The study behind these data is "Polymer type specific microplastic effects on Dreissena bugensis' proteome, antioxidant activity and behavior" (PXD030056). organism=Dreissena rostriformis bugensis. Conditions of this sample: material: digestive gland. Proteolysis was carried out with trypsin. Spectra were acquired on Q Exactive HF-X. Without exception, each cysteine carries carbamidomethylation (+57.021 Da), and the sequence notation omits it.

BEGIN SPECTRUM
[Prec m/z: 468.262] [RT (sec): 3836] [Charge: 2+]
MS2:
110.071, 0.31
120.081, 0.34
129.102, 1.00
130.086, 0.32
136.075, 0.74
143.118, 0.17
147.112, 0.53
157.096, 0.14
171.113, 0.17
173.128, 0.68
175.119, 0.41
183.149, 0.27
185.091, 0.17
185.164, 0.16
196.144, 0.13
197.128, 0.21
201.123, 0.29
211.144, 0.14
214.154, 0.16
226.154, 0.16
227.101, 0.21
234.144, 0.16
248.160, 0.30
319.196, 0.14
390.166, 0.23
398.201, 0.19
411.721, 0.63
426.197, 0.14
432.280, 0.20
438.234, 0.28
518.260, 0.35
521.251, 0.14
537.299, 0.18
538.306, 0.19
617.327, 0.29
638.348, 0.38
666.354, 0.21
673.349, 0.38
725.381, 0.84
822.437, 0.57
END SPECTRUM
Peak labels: 129.10 -> y1-H2O, 725.38 -> y7, 411.72 -> y8 2+, 822.44 -> y8, 147.11 -> y1, 638.35 -> y6, 120.08 -> F immonium, 130.09 -> y1-NH3, 438.23 -> y4, 183.15 -> a2, 537.30 -> y5, 234.14 -> y2, 211.14 -> b2
Likeliest peptide: LPSTVGFSK
Confidence: 99%
Calculated mass: 934.5124 Da
Intensity explained: 45%
Backbone bonds with an ion: 7 of 8
Stretches of unproven order: G6-F7